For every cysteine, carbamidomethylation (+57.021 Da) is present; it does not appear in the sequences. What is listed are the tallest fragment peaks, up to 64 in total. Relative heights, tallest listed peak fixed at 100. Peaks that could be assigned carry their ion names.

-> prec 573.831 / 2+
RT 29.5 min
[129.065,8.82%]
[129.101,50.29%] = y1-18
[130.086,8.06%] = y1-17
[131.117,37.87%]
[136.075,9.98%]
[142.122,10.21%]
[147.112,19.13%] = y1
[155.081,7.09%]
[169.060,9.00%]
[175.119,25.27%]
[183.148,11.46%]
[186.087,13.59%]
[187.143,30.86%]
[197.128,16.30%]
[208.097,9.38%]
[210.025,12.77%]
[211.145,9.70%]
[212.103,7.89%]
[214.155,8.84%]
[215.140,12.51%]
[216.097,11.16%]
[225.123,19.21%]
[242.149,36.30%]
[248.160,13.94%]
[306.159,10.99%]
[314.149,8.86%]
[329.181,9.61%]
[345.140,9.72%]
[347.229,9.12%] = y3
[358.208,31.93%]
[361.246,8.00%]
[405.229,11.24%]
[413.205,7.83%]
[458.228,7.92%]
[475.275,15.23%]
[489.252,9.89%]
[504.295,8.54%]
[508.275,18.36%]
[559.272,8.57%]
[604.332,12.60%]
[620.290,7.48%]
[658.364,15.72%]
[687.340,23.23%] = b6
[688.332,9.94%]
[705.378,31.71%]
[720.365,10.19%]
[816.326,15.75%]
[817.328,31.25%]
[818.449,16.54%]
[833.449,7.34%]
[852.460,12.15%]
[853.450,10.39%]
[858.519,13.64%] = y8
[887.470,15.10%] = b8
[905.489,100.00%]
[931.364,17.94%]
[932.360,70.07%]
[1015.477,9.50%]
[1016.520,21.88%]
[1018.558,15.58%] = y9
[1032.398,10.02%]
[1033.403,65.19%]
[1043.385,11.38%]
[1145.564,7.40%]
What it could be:
- KCGVEIISLK: probable
PTMs: only the fixed ones
Matched intensity: 14%
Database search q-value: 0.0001
Protein match: Long-chain-fatty-acid--CoA ligase 1 (Acsl1, P41216)
Protein positions: 241-250
Taxon: Mus musculus

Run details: The biological material was derived from Mus musculus. The study asks how amino acids regulate ammonia removal and shows that SIRT4 removes lysine carbamylation from ornithine transcarbamylase (OTC K307) to inactivate it. These two runs are carbamyl-lysine-enriched peptide analyses of mouse liver, used to screen for carbamylated proteins. The sample: material: liver; extract: carbamyl-lysine peptide immunoenrichment. Proteins were proteolysed with trypsin. Fragmentation: HCD; instrument: Orbitrap Fusion Lumos.